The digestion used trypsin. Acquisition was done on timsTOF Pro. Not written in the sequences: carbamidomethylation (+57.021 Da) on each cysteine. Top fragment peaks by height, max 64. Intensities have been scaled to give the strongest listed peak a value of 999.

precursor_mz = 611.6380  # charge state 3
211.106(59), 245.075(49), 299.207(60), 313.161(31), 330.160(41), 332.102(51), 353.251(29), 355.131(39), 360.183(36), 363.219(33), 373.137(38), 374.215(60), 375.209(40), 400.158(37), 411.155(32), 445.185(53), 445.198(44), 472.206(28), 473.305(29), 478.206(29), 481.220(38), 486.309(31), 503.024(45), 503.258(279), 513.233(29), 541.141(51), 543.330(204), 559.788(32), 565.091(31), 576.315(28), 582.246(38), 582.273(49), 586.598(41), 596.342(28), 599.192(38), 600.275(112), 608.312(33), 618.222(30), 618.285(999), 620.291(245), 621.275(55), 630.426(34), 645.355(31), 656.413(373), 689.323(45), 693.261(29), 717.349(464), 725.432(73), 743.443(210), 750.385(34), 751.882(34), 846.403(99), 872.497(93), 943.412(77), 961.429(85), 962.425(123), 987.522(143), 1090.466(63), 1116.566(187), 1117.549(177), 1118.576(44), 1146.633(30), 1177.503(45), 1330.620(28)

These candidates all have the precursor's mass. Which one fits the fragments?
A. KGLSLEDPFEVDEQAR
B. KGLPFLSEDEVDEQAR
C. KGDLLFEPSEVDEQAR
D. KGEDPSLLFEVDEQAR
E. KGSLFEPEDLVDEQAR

B, KGLPFLSEDEVDEQAR. Counting the matched b and y ions gives 9 for A, 17 for B, 8 for C, 8 for D and 6 for E.

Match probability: 99%
Peak annotations: int. ED (245.075) | b3 (299.207) | b7-H2O++ (363.219) | int. DEQ (373.137) | y3 (374.215) | y8-H2O++ (472.206) | y8++ (481.220) | y4 (503.258) | b5 (543.330) | y5-H2O (600.275) | b11++ (608.312) | y5 (618.285) | b6 (656.413) | y6 (717.349) | b7-H2O (725.432) | b7 (743.443) | y7 (846.403) | b8 (872.497) | y8-H2O (943.412) | y8 (961.429) | b9 (987.522) | y9 (1090.466) | b10 (1116.566) | y10 (1177.503)